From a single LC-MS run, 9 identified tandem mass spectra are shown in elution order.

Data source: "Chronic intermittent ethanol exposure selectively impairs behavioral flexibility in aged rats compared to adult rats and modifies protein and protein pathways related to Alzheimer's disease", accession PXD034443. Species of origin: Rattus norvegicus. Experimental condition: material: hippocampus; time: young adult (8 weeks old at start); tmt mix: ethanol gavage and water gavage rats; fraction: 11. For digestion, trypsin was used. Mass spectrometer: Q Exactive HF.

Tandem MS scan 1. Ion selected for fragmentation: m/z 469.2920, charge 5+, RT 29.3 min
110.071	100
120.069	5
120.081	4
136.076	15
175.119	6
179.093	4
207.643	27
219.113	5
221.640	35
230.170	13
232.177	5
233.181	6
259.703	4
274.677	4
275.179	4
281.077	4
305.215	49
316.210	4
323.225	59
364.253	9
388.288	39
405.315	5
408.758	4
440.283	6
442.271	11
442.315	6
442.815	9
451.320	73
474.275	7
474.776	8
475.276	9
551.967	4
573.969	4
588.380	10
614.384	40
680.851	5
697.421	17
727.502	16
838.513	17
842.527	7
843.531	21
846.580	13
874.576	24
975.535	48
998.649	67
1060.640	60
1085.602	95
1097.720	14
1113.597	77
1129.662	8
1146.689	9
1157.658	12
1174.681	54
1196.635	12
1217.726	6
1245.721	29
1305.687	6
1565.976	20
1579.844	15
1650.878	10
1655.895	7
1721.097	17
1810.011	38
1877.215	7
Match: [+304.2071]-HK[+304.2071]ADNAVN[+0.9840]K[+304.2071]K[+304.2071]
Probability correct: 0.90
Explained peaks: 110.071 is Imm-H, 451.320 is y1, 998.649 is y3, 1060.640 is b4, 1174.681 is b5, 305.215 is tag ion, 221.640 is b1++, 1245.721 is b6, 874.576 is b2, 1097.720 is y4, 846.580 is a2, 1157.658 is b5-NH3, 442.271 is b1, 1146.689 is a5, 442.315 is y2++, 1217.726 is a6

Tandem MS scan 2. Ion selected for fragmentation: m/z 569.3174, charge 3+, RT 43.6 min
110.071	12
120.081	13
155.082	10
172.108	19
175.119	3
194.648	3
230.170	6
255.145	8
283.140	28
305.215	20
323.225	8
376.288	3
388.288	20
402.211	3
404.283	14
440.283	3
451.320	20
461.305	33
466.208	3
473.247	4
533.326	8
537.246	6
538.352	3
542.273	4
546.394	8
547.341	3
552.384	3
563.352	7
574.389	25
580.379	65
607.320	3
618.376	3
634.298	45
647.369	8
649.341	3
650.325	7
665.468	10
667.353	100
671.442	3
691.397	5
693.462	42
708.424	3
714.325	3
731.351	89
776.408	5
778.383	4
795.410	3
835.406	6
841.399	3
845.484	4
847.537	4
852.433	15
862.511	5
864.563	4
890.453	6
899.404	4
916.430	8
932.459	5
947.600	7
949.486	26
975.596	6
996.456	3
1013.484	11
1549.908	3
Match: FK[+304.2071]LPGQPPASM[+15.9949]GR
Probability correct: 0.99
Explained peaks: 667.353 is y7-CH4SO, 731.351 is y7, 580.379 is b2, 634.298 is y6, 693.462 is b3, 283.140 is internal PGQ, 949.486 is y10-CH4SO, 305.215 is tag ion, 852.433 is y9-CH4SO, 120.081 is Imm-F, 1013.484 is y10, 155.082 is internal PG, 665.468 is a3, 546.394 is internal K[+304.2071]L, 916.430 is y9, 563.352 is b2-NH3, 947.600 is a6, 975.596 is b6, 537.246 is y5, 473.247 is y5-CH4SO, 899.404 is y9-NH3, 847.537 is b5, 466.208 is y4, 552.384 is a2, 175.119 is y1, 841.399 is y8-H2O, 714.325 is y7-NH3, 996.456 is y10-NH3, 402.211 is y4-CH4SO, 795.410 is y8-CH4SO

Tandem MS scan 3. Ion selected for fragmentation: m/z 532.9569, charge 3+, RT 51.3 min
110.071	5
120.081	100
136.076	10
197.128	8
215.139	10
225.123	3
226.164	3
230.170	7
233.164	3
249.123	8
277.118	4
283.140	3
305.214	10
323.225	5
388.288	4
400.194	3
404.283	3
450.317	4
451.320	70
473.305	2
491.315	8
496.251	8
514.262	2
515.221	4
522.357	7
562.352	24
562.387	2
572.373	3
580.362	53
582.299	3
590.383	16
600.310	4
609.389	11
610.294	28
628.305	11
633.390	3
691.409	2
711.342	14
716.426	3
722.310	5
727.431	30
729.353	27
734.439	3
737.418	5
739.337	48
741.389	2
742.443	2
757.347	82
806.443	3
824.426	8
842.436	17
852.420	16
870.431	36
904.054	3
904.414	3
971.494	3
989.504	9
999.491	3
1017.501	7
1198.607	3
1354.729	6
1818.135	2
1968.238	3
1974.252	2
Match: ELDRNELFEK[+304.2071]
Probability correct: 0.99
Explained peaks: 120.081 is Imm-F, 757.347 is b6, 451.320 is y1, 580.362 is y2, 739.337 is b6-H2O, 870.431 is b7, 727.431 is y3, 610.294 is b5-H2O, 729.353 is a6, 562.352 is y2-H2O, 842.436 is a7, 852.420 is b7-H2O, 628.305 is b5, 305.214 is tag ion, 215.139 is a2, 989.504 is a8, 249.123 is b4-NH3++, 496.251 is b4-H2O, 1017.501 is b8, 1354.729 is y8, 515.221 is internal DRNE, 600.310 is a5, 277.118 is internal FE, 400.194 is internal RNE, 225.123 is b2-H2O, 226.164 is y1++, 999.491 is b8-H2O, 514.262 is b4

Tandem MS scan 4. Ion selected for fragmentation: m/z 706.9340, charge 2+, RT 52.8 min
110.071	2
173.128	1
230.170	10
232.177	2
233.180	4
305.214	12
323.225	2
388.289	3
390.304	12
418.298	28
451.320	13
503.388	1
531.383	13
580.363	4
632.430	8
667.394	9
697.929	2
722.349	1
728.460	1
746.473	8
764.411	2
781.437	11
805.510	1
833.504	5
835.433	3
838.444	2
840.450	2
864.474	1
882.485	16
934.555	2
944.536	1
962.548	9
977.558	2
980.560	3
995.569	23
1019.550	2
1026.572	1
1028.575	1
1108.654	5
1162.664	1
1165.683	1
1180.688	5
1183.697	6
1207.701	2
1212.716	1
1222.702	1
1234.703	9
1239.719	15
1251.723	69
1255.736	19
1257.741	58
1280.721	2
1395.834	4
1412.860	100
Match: [+304.2071]-ILTNSEK[+304.2071]
Probability correct: 0.99
Explained peaks: 1412.860 is precursor, 418.298 is b1, 995.569 is y6, 882.485 is y5, 531.383 is b2, 451.320 is y1, 305.214 is tag ion, 390.304 is a1, 781.437 is y4, 962.548 is b6, 667.394 is y3, 632.430 is b3, 746.473 is b4, 833.504 is b5, 580.363 is y2, 697.929 is precursor-H2O++, 764.411 is y4-NH3, 977.558 is y6-H2O, 934.555 is a6, 805.510 is a5, 728.460 is b4-H2O, 503.388 is a2, 944.536 is b6-H2O, 864.474 is y5-H2O

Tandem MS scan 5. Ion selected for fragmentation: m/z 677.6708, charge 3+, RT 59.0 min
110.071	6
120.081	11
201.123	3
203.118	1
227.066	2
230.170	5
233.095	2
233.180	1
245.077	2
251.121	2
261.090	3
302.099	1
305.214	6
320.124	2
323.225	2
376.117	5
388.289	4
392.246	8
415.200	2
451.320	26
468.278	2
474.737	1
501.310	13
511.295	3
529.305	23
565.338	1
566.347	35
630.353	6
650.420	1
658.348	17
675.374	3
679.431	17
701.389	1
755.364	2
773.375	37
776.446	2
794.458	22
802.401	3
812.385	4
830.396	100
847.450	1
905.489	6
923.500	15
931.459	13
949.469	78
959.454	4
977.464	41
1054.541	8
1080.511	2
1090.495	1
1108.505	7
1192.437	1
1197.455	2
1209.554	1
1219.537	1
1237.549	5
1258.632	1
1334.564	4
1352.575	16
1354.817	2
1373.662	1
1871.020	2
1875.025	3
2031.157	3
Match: [+304.2071]-SHEN[+0.9840]GFMEDLDK[+304.2071]
Probability correct: 0.99
Explained peaks: 830.396 is b5, 949.469 is a6, 977.464 is b6, 773.375 is b4, 566.347 is y2, 451.320 is y1, 529.305 is b2, 794.458 is y4, 658.348 is b3, 679.431 is y3, 1352.575 is b9, 923.500 is y5, 501.310 is a2, 120.081 is Imm-F, 392.246 is b1, 1054.541 is y6, 1108.505 is b7, 110.071 is Imm-H, 905.489 is y5-H2O, 305.214 is tag ion, 630.353 is a3, 1237.549 is b8, 376.117 is internal MED, 1334.564 is b9-H2O, 959.454 is b6-H2O, 812.385 is b5-H2O, 511.295 is b2-H2O, 802.401 is a5, 261.090 is internal ME, 755.364 is b4-H2O, 1080.511 is a7, 233.095 is internal ME-CO, 245.077 is internal EN[+0.9840], 227.066 is internal EN[+0.9840]-H2O, 776.446 is y4-H2O, 320.124 is internal N[+0.9840]GF, 1258.632 is y8, 302.099 is internal EN[+0.9840]G, 1209.554 is a8, 1219.537 is b8-H2O, 1090.495 is b7-H2O, 1373.662 is y9

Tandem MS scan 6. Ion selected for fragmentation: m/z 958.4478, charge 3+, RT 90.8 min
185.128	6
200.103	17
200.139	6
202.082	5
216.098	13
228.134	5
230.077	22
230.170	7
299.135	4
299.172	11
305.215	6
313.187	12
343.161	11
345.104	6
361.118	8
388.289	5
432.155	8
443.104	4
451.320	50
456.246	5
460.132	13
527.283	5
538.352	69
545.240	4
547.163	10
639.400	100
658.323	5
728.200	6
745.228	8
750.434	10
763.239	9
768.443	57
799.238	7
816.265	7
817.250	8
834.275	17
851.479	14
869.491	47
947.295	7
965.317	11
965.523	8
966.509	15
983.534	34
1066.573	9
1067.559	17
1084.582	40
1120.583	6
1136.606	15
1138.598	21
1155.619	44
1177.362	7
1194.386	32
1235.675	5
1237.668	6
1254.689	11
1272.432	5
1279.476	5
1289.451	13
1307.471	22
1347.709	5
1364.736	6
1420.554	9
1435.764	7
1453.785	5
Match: NDDDSSEAMNDILAQVATNTETSK[+304.2071]
Probability correct: 0.99
Explained peaks: 639.400 is y3, 538.352 is y2, 768.443 is y4, 451.320 is y1, 869.491 is y5, 1155.619 is y8, 1084.582 is y7, 983.534 is y6, 1194.386 is b11, 1307.471 is b12, 230.077 is b2, 1138.598 is y8-NH3, 834.275 is b8, 200.103 is internal AQ, 1067.559 is y7-NH3, 966.509 is y6-NH3, 851.479 is y5-H2O, 1289.451 is b12-H2O, 460.132 is b4, 216.098 is internal TN, 313.187 is internal LAQ, 1254.689 is y9, 965.317 is b9, 299.172 is internal AQV, 343.161 is internal NDI, 750.434 is y4-H2O, 547.163 is b5, 763.239 is b7, 1066.573 is y7-H2O, 1420.554 is b13, 361.118 is internal MND, 432.155 is internal AMND, 817.250 is b8-NH3, 745.228 is b7-H2O, 965.523 is y6-H2O, 1435.764 is y11-H2O, 816.265 is b8-H2O, 1177.362 is b11-NH3, 345.104 is b3, 1364.736 is y10-H2O, 1237.668 is y9-NH3, 305.215 is tag ion, 1120.583 is y18++, 185.128 is internal LA, 200.139 is internal QV-CO, 202.082 is a2, 1279.476 is a12, 228.134 is internal QV, 1453.785 is y11, 456.246 is internal NDIL, 443.104 is b4-NH3

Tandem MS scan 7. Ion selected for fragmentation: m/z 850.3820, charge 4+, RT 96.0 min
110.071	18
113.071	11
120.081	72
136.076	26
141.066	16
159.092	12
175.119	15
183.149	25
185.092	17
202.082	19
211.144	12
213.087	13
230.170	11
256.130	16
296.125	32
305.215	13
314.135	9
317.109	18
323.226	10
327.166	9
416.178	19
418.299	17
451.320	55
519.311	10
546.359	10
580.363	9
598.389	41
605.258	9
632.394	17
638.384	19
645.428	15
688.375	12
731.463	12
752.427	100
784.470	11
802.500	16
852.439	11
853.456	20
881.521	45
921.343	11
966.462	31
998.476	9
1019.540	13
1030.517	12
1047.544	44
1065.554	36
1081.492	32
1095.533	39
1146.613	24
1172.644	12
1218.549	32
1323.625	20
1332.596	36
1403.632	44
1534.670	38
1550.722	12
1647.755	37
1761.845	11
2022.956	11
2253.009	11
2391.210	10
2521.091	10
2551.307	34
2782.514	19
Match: NSDVMDC[+57.0215]VILDDGGFLLMANHDDYTNQIGR
Probability correct: 0.90
Explained peaks: 120.081 is Imm-F, 1403.632 is y12, 1534.670 is y13, 1647.755 is y14, 1332.596 is y11, 1218.549 is y10, 1081.492 is y9, 966.462 is y8, 136.076 is Imm-Y, 416.178 is b4, 202.082 is b2, 110.071 is Imm-H, 317.109 is b3, 175.119 is y1, 688.375 is y6, 921.343 is b8

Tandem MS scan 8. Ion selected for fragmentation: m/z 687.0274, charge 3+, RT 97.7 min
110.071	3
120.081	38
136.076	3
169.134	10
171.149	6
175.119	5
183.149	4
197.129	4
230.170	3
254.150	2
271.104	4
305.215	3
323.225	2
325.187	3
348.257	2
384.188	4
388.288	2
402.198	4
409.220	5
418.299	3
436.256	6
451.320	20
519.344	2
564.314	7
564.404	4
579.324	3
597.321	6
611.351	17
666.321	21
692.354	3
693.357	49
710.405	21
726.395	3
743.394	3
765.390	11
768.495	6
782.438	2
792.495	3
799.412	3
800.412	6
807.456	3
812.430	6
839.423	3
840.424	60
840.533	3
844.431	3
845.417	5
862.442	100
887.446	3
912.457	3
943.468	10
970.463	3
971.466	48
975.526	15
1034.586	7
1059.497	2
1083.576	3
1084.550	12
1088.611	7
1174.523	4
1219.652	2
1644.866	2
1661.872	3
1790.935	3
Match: [+304.2071]-MQEFMILPVGAESFR
Probability correct: 0.99
Explained peaks: 862.442 is y8, 840.424 is b4, 693.357 is b3, 971.466 is b5, 120.081 is Imm-F, 666.321 is y6, 975.526 is y9, 1084.550 is b6, 765.390 is y7, 169.134 is internal PV-CO, 943.468 is a5, 1088.611 is y10, 564.314 is b2, 436.256 is b1, 812.430 is a4, 175.119 is y1, 409.220 is y3, 845.417 is y8-NH3, 197.129 is internal PV, 844.431 is y8-H2O, 325.187 is internal PVGA, 305.215 is tag ion, 1219.652 is y11, 254.150 is internal PVG

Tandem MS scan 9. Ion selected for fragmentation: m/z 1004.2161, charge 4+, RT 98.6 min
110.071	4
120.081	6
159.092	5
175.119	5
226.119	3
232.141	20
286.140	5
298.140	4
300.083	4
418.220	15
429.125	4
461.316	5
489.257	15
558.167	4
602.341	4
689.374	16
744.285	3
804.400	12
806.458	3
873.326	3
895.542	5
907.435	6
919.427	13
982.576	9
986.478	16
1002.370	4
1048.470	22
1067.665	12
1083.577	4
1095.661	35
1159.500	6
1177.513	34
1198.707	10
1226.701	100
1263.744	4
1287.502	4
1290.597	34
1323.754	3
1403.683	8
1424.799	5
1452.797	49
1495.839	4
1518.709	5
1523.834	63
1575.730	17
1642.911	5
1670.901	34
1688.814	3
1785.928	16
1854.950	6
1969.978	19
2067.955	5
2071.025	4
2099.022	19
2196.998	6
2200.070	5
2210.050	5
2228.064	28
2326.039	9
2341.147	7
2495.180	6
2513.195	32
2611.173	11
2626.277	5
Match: [+304.2071]-RPHSLSIMPEAFDS[+79.9663]DEELGDILEEDDSLAWGR
Probability correct: 0.98
Explained peaks: 1226.701 is b8, 1523.834 is b11, 1452.797 is b10, 1095.661 is b7, 1290.597 is y11, 1177.513 is y10, 1670.901 is b12, 2513.195 is b20-H3PO4, 2228.064 is b17-H3PO4, 1048.470 is y9, 232.141 is y2, 2099.022 is b16-H3PO4, 1969.978 is b15-H3PO4, 1575.730 is y14, 689.374 is y6, 1785.928 is b13, 418.220 is y3, 489.257 is y4, 919.427 is y8, 804.400 is y7, 1067.665 is a7, 2611.173 is b20, 1198.707 is a8, 982.576 is b6, 2326.039 is b17, 1403.683 is y12, 2341.147 is b18-H3PO4, 1854.950 is b14-H3PO4, 120.081 is Imm-F, 2196.998 is b16, 1159.500 is y10-H2O, 175.119 is y1, 159.092 is Imm-W, 1518.709 is y13, 286.140 is internal LGD, 895.542 is b5, 2067.955 is b15, 2626.277 is b21-H3PO4, 461.316 is b1, 1424.799 is a10, 1642.911 is a12, 298.140 is internal PEA, 110.071 is Imm-H, 602.341 is y5, 1495.839 is a11, 1688.814 is y15, 1323.754 is b9